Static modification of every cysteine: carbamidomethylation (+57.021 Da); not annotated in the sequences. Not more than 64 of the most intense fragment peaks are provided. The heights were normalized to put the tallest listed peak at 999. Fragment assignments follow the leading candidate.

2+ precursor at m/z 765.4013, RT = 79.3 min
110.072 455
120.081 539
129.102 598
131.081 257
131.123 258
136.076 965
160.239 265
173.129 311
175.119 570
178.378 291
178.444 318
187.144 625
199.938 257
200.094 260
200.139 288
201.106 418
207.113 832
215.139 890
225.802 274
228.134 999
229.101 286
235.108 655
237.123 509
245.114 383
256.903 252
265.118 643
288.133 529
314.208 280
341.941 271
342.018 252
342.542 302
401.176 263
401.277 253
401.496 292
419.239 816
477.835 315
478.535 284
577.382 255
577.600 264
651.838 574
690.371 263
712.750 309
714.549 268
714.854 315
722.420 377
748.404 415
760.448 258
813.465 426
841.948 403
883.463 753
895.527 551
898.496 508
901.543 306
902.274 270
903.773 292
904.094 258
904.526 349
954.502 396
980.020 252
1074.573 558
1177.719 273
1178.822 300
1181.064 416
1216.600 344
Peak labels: y(1) +R (175.119) | y(8) (883.463) | y(9) +A (954.502) | y(11) +FD (1216.600) | b(2) +TL (215.139) | b(3) +V (314.208) | a(2) (187.144) | immonium F (120.081)
Rank 1: TLVFDAPDTNPIAR (probable, 90%)
PTMs: none; Molecular formula: C68H108N18O22; Calculated monoisotopic mass: 1528.7886 Da; Matched intensity: 17%; From protein: Kinesin-like protein (A0A0F7SWX4); Species: Phaffia rhodozyma; Order not fixed by the main ion series: T1-L2, F4-D5, P7-A13

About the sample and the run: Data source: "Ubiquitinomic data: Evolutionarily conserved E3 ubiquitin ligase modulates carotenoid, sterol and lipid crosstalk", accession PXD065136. Taxonomy: Phaffia rhodozyma. Sample details: strain: CBS 6938; material: cells; time: 12 h culture; extract: K-ε-GG ubiquitin remnant peptide enrichment. Proteolysis was carried out with trypsin. Fragment spectra were generated by HCD and measured on Q Exactive HF-X.